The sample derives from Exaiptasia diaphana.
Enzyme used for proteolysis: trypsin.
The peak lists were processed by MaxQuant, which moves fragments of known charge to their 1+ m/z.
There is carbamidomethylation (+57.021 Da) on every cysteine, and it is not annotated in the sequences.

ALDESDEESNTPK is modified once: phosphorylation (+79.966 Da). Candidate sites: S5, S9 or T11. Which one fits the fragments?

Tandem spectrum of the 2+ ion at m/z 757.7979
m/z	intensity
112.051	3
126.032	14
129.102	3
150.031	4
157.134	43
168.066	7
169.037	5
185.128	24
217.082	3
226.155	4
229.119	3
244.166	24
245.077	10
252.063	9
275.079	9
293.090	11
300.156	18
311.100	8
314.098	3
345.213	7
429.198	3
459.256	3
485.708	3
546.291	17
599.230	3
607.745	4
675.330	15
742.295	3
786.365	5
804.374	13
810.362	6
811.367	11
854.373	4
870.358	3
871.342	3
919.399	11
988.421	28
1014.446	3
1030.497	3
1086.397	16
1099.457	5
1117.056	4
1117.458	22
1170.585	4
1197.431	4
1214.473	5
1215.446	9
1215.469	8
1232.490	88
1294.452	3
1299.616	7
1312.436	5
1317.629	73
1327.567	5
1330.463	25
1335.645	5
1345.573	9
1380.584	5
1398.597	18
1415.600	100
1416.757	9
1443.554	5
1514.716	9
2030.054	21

Supporting ion data: y5 at 546.291, y6 at 675.330 and y7 at 804.374. Fit: S5, not S9. A modification at S5 accounts for y5 at 546.291, y6 at 675.330 and y7 at 804.374, whereas one at T11 does not. It is on S5, making the peptide ALDES[+79.9663]DEESNTPK.

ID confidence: very high, 99%
Assignments: y11-H3PO4 (1232.49) | a2 (157.13) | y9-H3PO4 (988.42) | y11 (1330.46) | y2 (244.17) | b2 (185.13) | y10-H3PO4 (1117.46) | b3 (300.16) | y5 (546.29) | y9 (1086.40) | y6 (675.33) | y7 (804.37) | y8 (919.40) | int DE (245.08) | y10 (1215.45) | y12-H3PO4 (1345.57) | y3 (345.21) | y7-H2O (786.37) | y12 (1443.55) | y10-H2O (1197.43) | y2-H2O (226.16) | y4 (459.26) | b4 (429.20) | y1-H2O (129.10) | int ES (217.08) | b7-H3PO4 (742.30) | int LD (229.12)